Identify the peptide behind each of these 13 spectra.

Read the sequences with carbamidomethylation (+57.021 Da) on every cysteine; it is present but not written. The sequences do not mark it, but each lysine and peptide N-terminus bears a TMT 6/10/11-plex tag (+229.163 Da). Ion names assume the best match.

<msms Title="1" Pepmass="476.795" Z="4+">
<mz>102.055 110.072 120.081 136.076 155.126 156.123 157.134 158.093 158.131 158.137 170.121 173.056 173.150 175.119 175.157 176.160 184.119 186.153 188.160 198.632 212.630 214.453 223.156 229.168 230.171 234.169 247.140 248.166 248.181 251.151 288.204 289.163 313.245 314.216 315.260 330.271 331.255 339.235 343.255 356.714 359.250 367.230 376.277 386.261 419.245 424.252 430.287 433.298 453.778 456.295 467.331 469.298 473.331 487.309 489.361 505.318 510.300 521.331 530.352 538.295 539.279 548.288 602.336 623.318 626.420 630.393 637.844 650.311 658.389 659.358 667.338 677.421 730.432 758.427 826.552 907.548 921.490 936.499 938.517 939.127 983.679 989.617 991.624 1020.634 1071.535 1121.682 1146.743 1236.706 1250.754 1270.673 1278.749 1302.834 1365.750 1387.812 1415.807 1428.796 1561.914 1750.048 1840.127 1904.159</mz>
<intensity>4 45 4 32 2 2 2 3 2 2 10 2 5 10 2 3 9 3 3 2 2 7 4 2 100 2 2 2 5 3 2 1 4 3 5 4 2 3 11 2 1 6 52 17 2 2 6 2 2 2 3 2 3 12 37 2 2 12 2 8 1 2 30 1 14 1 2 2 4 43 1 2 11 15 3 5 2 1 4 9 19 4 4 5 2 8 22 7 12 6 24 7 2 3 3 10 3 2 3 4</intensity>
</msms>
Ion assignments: 376.277 is y1, 489.361 is y2, 626.420 is y3, 983.679 is y4, 1146.743 is y5, 1302.834 is y7, 1561.914 is y10, 343.255 is b1, 430.287 is b2, 487.309 is b3, 602.336 is b4, 659.358 is b5, 758.427 is b6, 921.490 is b7, 1278.749 is b8, 1415.807 is b9, 510.300 is b10^3, 359.250 is y1-17, 469.298 is b3-18, 315.260 is a1, 730.432 is a6, 1250.754 is a8, 1387.812 is a9, 1904.159 is precursor, 173.056 is internal-GD, 223.156 is internal-HL-28, 251.151 is internal-HL, 521.331 is internal-YK, 658.389 is internal-YKH, 677.421 is internal-GVYK, 110.072 is Imm-H, 136.076 is Imm-Y, 230.171 is whole tag
ID: ISGDGVYKHLK
Assignment confidence: 0.99
Matched intensity: 69%
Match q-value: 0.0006
Taxon: Homo sapiens

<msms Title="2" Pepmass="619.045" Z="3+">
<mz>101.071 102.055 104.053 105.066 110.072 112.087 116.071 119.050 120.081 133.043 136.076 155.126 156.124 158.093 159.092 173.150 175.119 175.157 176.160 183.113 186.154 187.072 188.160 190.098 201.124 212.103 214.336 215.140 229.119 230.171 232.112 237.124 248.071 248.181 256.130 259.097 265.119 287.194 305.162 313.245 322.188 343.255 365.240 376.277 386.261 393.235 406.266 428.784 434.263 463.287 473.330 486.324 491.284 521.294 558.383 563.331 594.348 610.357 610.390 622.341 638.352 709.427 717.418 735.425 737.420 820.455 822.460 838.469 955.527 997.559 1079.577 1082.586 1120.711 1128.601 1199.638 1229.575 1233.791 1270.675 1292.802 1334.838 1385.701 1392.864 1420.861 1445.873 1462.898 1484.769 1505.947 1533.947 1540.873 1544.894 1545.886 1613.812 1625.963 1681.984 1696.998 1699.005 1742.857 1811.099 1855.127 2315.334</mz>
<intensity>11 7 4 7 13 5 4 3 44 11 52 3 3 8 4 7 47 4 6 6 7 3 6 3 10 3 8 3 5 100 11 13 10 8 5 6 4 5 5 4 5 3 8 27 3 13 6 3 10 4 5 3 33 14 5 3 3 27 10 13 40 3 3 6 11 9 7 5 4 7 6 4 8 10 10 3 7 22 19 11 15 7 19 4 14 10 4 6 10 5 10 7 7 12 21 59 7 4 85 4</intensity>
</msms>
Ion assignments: 175.119 is y1, 322.188 is y2, 563.331 is y4, 1120.711 is y7, 1233.791 is y8, 1334.838 is y9, 1462.898 is y10, 393.235 is b1, 521.294 is b2, 622.341 is b3, 735.425 is b4, 822.460 is b5, 1292.802 is b7, 1420.861 is b8, 1533.947 is b9, 158.093 is y1-17, 305.162 is y2-17, 1445.873 is y10-17, 717.418 is b4-18, 365.240 is a1, 594.348 is a3, 1392.864 is a8, 1505.947 is a9, 1855.127 is precursor, 558.383 is internal-SLK, 101.071 is Imm-Q, 112.087 is Imm-R-17, 120.081 is Imm-F, 136.076 is Imm-Y, 230.171 is whole tag
ID: YQTLSLKQLFR
Assignment confidence: 0.99
Matched intensity: 46%
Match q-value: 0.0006
Taxon: Homo sapiens

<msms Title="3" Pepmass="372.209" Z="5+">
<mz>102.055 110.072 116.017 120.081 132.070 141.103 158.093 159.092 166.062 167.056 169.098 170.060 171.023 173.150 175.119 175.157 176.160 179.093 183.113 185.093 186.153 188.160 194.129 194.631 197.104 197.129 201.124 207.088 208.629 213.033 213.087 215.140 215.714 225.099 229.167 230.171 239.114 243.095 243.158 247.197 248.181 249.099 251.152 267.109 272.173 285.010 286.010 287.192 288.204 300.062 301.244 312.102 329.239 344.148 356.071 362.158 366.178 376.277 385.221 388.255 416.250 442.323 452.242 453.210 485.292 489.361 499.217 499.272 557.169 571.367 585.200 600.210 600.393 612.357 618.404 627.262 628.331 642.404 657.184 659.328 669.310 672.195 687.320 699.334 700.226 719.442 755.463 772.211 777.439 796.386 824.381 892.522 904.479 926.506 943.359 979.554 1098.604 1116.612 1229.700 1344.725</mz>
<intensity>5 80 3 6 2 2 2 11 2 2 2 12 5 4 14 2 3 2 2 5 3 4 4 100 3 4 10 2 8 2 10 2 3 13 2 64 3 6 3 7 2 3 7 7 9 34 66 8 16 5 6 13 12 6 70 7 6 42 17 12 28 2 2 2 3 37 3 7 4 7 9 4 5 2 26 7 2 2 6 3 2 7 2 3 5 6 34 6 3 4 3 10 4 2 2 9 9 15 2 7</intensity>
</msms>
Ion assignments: 376.277 is y1, 489.361 is y2, 618.404 is y3, 755.463 is y4, 892.522 is y5, 979.554 is y6, 1116.612 is y7, 1229.700 is y8, 1344.725 is y9, 416.250 is b1, 628.331 is b3, 600.393 is y3-18, 1098.604 is y7-18, 388.255 is a1, 344.148 is internal-HSH-18, 362.158 is internal-HSH, 366.178 is internal-DLH, 453.210 is internal-DLHS, 499.217 is internal-HSHH, 687.320 is internal-PDLHSH, 102.055 is Imm-E, 110.072 is Imm-H, 159.092 is Imm-W, 230.171 is whole tag
ID: WPDLHSHHELK
Assignment confidence: 0.99
Matched intensity: 40%
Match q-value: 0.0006
Taxon: Homo sapiens

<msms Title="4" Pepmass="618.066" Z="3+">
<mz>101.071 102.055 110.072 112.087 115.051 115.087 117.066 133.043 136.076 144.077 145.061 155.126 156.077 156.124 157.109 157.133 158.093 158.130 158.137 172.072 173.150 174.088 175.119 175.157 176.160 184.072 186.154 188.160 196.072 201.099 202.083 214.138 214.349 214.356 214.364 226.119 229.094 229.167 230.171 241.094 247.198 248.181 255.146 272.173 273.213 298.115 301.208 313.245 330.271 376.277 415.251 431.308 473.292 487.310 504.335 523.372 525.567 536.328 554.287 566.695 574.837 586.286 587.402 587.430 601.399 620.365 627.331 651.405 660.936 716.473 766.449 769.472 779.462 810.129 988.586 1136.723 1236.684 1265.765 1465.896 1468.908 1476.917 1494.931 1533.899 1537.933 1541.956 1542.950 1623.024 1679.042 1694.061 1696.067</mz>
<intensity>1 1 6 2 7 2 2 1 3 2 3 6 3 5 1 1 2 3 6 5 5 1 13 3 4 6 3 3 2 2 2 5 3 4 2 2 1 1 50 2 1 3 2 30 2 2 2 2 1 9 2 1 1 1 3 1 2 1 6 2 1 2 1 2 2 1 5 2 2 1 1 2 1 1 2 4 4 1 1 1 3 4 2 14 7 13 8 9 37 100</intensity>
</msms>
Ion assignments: 376.277 is y1, 504.335 is y2, 651.405 is y3, 779.462 is y4, 1136.723 is y5, 1265.765 is y6, 587.430 is b1, 716.473 is b2, 601.399 is b4^2, 1476.917 is b6, 487.310 is y2-17, 101.071 is Imm-Q, 102.055 is Imm-E, 230.171 is whole tag
ID: KEKQFQK
Assignment confidence: 0.90
Matched intensity: 17%
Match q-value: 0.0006
Taxon: Homo sapiens

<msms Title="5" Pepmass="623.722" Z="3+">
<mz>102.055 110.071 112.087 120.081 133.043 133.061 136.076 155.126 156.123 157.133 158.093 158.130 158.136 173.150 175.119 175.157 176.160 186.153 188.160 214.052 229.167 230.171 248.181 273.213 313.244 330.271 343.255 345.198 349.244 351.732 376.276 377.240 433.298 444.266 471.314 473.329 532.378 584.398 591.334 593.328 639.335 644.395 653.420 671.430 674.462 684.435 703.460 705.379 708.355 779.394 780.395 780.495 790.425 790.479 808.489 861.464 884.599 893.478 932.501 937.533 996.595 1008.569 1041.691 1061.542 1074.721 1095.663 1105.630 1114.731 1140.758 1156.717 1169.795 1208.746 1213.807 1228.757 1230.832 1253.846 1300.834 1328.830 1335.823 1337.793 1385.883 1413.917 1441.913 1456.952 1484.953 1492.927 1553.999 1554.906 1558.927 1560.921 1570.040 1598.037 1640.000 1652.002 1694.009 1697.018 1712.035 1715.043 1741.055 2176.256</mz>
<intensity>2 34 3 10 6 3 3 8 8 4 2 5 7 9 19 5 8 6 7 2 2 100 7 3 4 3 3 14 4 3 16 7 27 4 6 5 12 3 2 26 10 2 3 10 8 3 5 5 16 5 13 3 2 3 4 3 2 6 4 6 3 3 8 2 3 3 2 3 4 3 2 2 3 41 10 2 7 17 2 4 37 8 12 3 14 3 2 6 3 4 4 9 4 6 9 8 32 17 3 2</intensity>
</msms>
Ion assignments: 175.119 is y1, 532.378 is y2, 1230.832 is y6, 1492.927 is y8, 377.240 is b1, 639.335 is b3, 996.595 is b4, 1095.663 is b5, 1208.746 is b6, 1337.793 is b7, 158.093 is y1-17, 644.395 is y3-17, 1213.807 is y6-17, 1328.830 is y7-17, 349.244 is a1, 102.055 is Imm-E, 112.087 is Imm-R-17, 120.081 is Imm-F, 230.171 is whole tag
ID: FFDKVIEKR
Assignment confidence: 0.90
Matched intensity: 26%
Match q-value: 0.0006
Taxon: Homo sapiens

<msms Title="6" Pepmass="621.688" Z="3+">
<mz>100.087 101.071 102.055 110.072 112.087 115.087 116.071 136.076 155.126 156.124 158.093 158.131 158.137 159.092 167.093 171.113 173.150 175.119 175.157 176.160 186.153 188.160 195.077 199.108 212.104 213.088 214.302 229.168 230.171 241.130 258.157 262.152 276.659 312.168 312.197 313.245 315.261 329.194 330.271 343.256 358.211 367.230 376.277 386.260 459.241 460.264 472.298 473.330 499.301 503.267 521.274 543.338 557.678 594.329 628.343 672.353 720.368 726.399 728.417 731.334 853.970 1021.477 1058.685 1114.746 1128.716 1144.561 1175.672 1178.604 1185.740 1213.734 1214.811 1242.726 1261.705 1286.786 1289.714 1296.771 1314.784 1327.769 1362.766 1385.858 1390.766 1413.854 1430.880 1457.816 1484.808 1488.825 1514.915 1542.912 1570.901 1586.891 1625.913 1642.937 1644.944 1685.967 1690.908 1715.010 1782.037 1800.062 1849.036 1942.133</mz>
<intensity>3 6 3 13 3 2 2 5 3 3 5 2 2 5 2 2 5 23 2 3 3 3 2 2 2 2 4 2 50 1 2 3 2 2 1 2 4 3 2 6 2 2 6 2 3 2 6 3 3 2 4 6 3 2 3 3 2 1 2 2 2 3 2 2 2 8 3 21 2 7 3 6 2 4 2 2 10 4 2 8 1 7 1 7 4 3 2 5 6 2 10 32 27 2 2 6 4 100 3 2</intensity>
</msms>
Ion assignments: 175.119 is y1, 343.256 is b1, 472.298 is b2, 728.417 is b4, 543.338 is b5^2, 1213.734 is b6, 1314.784 is b7, 1413.854 is b8, 158.093 is y1-17, 258.157 is y2-64, 1327.769 is y9-64, 1296.771 is b7-18, 315.261 is a1, 1185.740 is a6, 1286.786 is a7, 1385.858 is a8, 101.071 is Imm-Q, 102.055 is Imm-E, 112.087 is Imm-R-17, 230.171 is whole tag
ID: LEQQKQTVQM(+15.99)R
Assignment confidence: 0.90
Matched intensity: 28%
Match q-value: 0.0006
Taxon: Homo sapiens

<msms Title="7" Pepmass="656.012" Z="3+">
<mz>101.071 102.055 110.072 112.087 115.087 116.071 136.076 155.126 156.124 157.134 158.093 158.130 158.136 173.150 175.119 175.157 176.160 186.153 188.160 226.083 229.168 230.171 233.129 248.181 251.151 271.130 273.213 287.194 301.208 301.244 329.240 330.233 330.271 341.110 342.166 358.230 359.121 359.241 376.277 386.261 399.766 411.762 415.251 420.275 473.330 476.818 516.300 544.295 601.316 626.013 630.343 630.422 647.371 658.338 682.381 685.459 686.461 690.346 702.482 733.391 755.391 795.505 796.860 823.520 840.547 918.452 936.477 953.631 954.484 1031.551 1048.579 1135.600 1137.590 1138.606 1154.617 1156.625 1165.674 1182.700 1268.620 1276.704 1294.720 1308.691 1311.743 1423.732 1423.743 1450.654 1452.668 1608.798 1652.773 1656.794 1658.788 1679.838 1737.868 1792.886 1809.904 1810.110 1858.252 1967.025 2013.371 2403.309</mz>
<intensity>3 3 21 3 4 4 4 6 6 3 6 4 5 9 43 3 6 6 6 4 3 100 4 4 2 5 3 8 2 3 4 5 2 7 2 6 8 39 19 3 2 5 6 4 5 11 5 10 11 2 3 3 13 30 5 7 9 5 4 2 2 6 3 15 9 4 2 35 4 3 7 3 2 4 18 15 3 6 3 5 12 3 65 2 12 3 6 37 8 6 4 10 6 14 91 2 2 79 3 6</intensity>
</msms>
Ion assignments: 175.119 is y1, 359.241 is y3, 1048.579 is y7, 1308.691 is y9, 1608.798 is y13, 1679.838 is y14, 287.194 is b1, 358.230 is b2, 415.251 is b3, 544.295 is b4, 601.316 is b5, 658.338 is b6, 755.391 is b7, 918.452 is b8, 158.093 is y1-17, 1031.551 is y7-17, 330.233 is a2, 516.300 is a4, 630.343 is a6, 690.346 is internal-GCKD, 102.055 is Imm-E, 112.087 is Imm-R-17, 136.076 is Imm-Y, 230.171 is whole tag
ID: GAGEGGPYGCKDALR
Assignment confidence: 0.99
Matched intensity: 34%
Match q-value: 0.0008
Taxon: Homo sapiens

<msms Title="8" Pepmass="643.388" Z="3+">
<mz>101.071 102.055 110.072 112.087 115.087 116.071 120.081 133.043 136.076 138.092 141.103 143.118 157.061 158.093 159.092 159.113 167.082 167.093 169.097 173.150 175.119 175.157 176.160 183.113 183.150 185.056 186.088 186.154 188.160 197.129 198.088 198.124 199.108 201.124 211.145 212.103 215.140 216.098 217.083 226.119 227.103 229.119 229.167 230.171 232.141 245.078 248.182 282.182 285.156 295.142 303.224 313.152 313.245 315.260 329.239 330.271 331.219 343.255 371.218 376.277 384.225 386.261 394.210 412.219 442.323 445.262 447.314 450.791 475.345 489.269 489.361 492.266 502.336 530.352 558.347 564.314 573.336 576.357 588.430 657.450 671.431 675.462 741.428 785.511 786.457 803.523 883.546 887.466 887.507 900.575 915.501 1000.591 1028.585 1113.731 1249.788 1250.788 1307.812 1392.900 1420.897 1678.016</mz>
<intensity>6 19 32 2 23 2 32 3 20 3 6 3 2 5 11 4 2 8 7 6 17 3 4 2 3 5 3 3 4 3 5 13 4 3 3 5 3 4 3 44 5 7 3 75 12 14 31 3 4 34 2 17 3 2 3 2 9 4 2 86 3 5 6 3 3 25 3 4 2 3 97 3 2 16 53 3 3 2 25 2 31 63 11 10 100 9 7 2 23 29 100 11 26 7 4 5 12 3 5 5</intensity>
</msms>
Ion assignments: 376.277 is y1, 489.361 is y2, 588.430 is y3, 675.462 is y4, 803.523 is y5, 900.575 is y6, 450.791 is y6^2, 331.219 is b1, 445.262 is b2, 558.347 is b3, 671.431 is b4, 786.457 is b5, 915.501 is b6, 1028.585 is b7, 657.450 is y4-18, 785.511 is y5-18, 883.546 is y6-17, 303.224 is a1, 530.352 is a3, 887.507 is a6, 1000.591 is a7, 183.150 is internal-LP-28, 198.088 is internal-QS-18, 198.124 is internal-PQ-28, 201.124 is internal-LD-28, 211.145 is internal-LP, 216.098 is internal-QS, 217.083 is internal-DE-28, 226.119 is internal-PQ, 229.119 is internal-LD, 245.078 is internal-DE, 295.142 is internal-PQS-18, 313.152 is internal-PQS, 412.219 is internal-PQSV, 101.071 is Imm-Q, 102.055 is Imm-E, 230.171 is whole tag
ID: TNLLDELPQSVLK
Assignment confidence: 0.99
Matched intensity: 71%
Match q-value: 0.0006
Taxon: Homo sapiens

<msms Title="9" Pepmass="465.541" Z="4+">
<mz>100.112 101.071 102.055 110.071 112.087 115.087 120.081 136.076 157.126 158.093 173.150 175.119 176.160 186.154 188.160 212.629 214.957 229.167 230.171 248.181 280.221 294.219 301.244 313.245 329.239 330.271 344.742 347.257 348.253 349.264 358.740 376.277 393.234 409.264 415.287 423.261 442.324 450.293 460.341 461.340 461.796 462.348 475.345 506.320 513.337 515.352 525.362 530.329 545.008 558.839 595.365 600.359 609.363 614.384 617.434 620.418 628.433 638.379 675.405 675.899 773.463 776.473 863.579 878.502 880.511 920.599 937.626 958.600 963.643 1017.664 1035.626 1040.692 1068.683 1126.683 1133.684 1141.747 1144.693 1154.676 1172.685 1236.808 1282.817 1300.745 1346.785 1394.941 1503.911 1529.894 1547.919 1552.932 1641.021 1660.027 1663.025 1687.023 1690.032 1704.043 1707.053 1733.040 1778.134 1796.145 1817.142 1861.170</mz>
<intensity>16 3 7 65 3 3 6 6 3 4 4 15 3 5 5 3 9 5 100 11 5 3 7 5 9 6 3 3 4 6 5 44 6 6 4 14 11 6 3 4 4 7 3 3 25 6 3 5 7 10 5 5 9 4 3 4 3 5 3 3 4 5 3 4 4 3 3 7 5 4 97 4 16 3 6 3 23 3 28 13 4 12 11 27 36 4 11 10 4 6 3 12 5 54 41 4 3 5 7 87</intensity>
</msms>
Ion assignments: 376.277 is y1, 513.337 is y2, 614.384 is y3, 1141.747 is y6, 329.239 is b1, 442.324 is b2, 525.362 is b3-64, 1068.683 is b6-64, 1282.817 is b8-64, 301.244 is a1, 102.055 is Imm-E, 110.071 is Imm-H, 230.171 is whole tag
ID: VLM(+15.99)EGKLTHK
Assignment confidence: 0.99
Matched intensity: 26%
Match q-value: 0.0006
Taxon: Homo sapiens

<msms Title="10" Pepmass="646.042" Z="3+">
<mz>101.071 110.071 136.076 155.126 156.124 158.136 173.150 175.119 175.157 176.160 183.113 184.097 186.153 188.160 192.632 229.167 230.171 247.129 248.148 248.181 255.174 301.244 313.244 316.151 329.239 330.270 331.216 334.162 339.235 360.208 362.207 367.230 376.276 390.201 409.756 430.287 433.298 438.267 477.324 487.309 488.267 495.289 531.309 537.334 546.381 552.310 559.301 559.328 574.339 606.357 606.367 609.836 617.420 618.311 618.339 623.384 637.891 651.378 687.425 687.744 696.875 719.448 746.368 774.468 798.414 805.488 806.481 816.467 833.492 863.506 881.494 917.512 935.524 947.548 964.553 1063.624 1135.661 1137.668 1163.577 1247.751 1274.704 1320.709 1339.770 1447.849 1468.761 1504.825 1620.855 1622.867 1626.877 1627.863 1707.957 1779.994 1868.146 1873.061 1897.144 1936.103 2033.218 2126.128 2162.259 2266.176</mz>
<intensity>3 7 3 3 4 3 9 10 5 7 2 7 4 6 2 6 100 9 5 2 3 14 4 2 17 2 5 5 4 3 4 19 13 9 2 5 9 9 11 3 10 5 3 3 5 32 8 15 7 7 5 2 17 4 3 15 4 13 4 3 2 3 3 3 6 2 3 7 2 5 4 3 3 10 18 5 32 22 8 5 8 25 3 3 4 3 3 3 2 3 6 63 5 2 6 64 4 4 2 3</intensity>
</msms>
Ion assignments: 376.276 is y1, 433.298 is y2, 546.381 is y3, 617.420 is y4, 833.492 is y6, 1447.849 is y9, 390.201 is b1, 618.311 is b3, 746.368 is b4, 552.310 is b5^2, 816.467 is y6-17, 362.207 is a1, 1936.103 is precursor, 101.071 is Imm-Q, 230.171 is whole tag
ID: CVEQKTDALGK
Assignment confidence: 0.90
Matched intensity: 32%
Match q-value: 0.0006
Taxon: Homo sapiens

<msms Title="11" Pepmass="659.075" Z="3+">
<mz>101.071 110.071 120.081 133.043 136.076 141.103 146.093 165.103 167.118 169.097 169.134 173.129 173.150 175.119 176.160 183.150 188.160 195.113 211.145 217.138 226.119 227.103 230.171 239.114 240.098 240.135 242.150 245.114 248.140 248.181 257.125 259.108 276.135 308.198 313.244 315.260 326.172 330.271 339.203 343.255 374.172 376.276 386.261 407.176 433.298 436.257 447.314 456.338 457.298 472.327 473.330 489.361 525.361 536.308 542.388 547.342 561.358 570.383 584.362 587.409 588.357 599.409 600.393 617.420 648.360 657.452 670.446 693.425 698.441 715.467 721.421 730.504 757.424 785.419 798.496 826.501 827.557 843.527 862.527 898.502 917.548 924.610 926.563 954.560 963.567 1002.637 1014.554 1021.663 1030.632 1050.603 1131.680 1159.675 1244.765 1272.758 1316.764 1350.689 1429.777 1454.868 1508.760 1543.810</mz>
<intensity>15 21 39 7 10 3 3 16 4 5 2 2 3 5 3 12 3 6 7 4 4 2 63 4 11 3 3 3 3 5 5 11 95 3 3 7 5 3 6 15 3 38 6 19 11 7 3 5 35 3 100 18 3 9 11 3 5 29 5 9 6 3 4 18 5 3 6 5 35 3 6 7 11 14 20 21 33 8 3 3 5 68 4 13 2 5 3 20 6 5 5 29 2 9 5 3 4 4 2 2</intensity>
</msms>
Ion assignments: 376.276 is y1, 489.361 is y2, 617.420 is y3, 730.504 is y4, 827.557 is y5, 924.610 is y6, 1021.663 is y7, 343.255 is b1, 457.298 is b2, 570.383 is b3, 698.441 is b4, 826.501 is b5, 954.560 is b6, 599.409 is y3-18, 600.393 is y3-17, 315.260 is a1, 542.388 is a3, 670.446 is a4, 926.563 is a6, 308.198 is internal-PPL, 339.203 is internal-PLQ, 436.257 is internal-PPLQ, 101.071 is Imm-Q, 230.171 is whole tag
ID: INLQQQPPPLQIK
Assignment confidence: 0.99
Matched intensity: 41%
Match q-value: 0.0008
Taxon: Homo sapiens

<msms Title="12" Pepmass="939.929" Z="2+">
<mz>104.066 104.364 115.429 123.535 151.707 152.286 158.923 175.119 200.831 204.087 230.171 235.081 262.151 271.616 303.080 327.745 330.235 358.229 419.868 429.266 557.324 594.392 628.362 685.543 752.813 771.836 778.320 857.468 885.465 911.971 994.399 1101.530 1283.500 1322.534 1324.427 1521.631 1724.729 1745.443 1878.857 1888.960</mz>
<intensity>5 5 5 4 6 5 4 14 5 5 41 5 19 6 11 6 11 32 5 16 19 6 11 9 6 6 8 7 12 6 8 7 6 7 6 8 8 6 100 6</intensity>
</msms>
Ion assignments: 175.119 is y1, 262.151 is y2, 778.320 is y6, 994.399 is y8, 1322.534 is y11, 1521.631 is y13, 358.229 is b1, 429.266 is b2, 557.324 is b3, 628.362 is b4, 885.465 is b6, 1101.530 is b8, 752.813 is y13-17^2, 330.235 is a1, 857.468 is a6, 1878.857 is precursor, 230.171 is whole tag
ID: QAQAQESEEEEESR
Assignment confidence: 0.99
Matched intensity: 70%
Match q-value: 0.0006
Taxon: Homo sapiens

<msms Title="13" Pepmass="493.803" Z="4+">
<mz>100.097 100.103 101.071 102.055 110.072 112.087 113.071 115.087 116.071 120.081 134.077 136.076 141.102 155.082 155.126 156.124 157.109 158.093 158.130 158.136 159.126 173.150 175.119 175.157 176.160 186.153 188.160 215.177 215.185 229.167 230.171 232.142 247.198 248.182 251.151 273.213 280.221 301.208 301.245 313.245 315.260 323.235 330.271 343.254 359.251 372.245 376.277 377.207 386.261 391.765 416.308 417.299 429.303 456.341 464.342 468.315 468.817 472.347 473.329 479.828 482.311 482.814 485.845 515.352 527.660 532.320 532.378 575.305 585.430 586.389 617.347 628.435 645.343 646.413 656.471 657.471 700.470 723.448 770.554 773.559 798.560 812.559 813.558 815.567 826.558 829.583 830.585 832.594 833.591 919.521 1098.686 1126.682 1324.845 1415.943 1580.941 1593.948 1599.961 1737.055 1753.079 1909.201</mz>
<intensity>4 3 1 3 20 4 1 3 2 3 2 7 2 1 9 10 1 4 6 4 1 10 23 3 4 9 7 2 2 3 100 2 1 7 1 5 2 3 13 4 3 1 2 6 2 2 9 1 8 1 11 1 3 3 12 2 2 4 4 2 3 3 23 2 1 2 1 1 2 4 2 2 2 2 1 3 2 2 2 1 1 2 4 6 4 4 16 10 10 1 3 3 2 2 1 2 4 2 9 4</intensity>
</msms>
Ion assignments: 175.119 is y1, 532.378 is y2, 323.235 is y3^2, 391.765 is y4^2, 386.261 is b2, 157.109 is y1-18, 158.093 is y1-17, 515.352 is y2-17, 628.435 is y3-17, 826.558 is b4-64, 1126.682 is b6-64, 301.245 is a1, 110.072 is Imm-H, 112.087 is Imm-R-17, 136.076 is Imm-Y, 230.171 is whole tag
ID: VGM(+15.99)KHYHLKR
Assignment confidence: 0.99
Matched intensity: 37%
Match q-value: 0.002
Taxon: Homo sapiens

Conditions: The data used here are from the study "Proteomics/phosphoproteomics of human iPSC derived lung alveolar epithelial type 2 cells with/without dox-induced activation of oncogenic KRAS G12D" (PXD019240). Taxon: Homo sapiens. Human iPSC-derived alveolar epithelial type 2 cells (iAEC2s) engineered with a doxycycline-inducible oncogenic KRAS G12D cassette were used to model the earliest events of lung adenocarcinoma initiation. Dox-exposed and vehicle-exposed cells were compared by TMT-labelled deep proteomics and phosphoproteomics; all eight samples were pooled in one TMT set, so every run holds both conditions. The peptides come from proteins digested with trypsin. MS used: Q Exactive HF-X. The software merged each recognised isotope cluster into one peak at charge 1.